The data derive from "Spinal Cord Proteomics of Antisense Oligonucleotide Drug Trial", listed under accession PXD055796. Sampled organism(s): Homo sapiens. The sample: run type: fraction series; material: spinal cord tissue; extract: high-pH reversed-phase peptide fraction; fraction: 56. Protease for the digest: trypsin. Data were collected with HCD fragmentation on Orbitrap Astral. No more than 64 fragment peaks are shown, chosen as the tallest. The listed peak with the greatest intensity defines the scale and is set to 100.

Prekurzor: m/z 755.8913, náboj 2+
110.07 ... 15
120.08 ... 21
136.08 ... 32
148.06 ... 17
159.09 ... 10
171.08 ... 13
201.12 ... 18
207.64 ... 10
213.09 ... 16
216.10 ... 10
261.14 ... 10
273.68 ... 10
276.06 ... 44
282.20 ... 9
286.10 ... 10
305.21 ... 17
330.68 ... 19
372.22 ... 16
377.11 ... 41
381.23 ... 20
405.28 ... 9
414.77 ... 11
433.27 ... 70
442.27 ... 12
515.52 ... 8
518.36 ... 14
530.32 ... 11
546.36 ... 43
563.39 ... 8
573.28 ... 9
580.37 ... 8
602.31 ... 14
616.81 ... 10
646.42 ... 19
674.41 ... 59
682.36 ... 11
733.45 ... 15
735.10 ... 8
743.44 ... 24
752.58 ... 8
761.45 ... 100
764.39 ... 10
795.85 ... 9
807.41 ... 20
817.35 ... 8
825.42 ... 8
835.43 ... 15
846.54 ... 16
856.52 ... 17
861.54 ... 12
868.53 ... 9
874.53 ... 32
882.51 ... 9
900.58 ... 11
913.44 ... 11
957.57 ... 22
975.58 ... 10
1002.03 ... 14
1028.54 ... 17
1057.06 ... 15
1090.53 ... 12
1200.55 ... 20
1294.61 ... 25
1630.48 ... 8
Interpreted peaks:
m/z 148.06: y1+
m/z 261.14: y2+
m/z 433.27: b1+
m/z 546.36: b2+
m/z 674.41: b3+
m/z 761.45: b4+
m/z 874.53: b5+
m/z 975.58: b6+
m/z 743.44: b4-H2O+
m/z 856.52: b5-H2O+
m/z 957.57: b6-H2O+
m/z 405.28: a1+
m/z 518.36: a2+
m/z 646.42: a3+
m/z 733.45: a4+
m/z 846.54: a5+
m/z 377.11: TC[+57.0215]D internal
m/z 305.21: whole tag
Call: [+304.2071]-QLQSLTC[+57.0215]DLE, probability 99%
Chemical formula: C57[13C]7H108N14[15N]2O23S; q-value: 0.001; Protein: Glial fibrillary acidic protein (GFAP, P14136); Position in protein: 288-297; Specificity: one end was not made by the enzyme; Order taken from the database: C7-D8